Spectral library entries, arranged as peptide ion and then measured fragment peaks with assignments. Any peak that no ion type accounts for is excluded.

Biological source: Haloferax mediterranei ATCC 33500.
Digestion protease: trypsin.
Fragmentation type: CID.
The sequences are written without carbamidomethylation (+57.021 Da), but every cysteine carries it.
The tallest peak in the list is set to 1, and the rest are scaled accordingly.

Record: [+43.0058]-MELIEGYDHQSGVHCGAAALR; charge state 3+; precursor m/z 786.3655
86.095=0.13 immonium L/I
104.052=0.27 immonium M
110.072=0.38 immonium H
129.112=0.06 immonium R
136.073=0.11 immonium Y
147.057=0.24 a1
175.053=0.83 b1
175.117=0.21 y1
216.096=0.15 int. QS
304.095=1.00 b2
389.183=0.18 a3
417.178=0.88 b3
501.306=0.10 y5
530.260=0.25 b4
558.334=0.09 y6
605.299=0.09 y12-NH3^2
647.640=0.40 y18^3
682.327=0.11 y13^2
716.322=0.10 b6
718.358=0.24 y7
739.849=0.09 y14^2
780.696=0.10 precursor-NH3^3
821.373=0.16 y15^2
849.892=0.41 y16^2
850.390=0.71 y16^2+i
905.415=0.14 y17-H2O^2
914.408=0.72 y17^2
970.950=0.70 y18^2
1027.495=0.18 y19^2
1098.557=0.06 y11
P(correct): 0.90